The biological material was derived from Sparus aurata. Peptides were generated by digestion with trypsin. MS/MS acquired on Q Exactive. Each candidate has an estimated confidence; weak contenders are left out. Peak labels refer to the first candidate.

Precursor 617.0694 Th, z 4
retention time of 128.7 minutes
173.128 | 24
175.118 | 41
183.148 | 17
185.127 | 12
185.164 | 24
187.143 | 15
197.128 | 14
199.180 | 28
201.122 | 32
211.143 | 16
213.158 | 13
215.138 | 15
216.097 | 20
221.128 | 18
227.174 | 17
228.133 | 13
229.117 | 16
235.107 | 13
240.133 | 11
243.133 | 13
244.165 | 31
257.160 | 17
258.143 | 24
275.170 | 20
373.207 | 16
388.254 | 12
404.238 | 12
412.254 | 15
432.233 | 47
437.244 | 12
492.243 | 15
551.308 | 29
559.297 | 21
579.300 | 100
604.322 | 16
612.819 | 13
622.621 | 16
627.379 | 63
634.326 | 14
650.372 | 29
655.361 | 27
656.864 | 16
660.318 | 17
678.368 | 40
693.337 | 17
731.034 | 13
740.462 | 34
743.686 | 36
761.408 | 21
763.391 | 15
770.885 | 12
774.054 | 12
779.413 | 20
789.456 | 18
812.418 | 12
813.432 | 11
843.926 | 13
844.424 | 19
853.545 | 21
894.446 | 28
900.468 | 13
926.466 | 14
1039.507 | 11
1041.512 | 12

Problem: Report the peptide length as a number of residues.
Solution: It contains 21 residues.

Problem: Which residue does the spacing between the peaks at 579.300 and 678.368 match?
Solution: The step is 99.068; valine (V) has residue mass 99.068 and matches it.

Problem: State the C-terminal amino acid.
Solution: K (lysine).

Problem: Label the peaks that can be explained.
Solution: 275.170 y2 +QK | 388.254 y3 +I | 244.165 y4++ +V | 655.361 y11++ | 437.244 y11+++ | 843.926 y14++ +FDD | 894.446 y15++ +T | 432.233 b4 | 579.300 b5 +F | 678.368 b6 +V | 779.413 b7 +T | 1041.512 b9 +FD | 622.621 b16+++ | 660.318 b17+++ +I | 1039.507 b18++ +V | 693.337 b18+++ | 731.034 b19+++ +I | 257.160 y2-H2O | 258.143 y2-NH3 | 761.408 b7-H2O | 404.238 a4 | 551.308 a5 | 650.372 a6 | 844.424 y14++ 13C

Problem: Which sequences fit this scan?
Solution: RGFAFVTFDDHDSVDRIVIQK
Certainty: 0.99

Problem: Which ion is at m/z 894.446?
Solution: That's y15++ at m/z 894.446, in other words the last 15 residues (TFDDHDSVDRIVIQK), charge 2+.

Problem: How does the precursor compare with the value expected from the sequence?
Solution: The theoretical value, m/z 617.0698, yields a relative error of -0.6 ppm.

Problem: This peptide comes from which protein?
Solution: Heterogeneous nuclear ribonucleoprotein A1b (HNRNPA1L2, A0A671X7L2), residues 145 to 165.

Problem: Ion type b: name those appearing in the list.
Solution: b4, b5, b6, b7, b9, b16, b17, b18 and b19.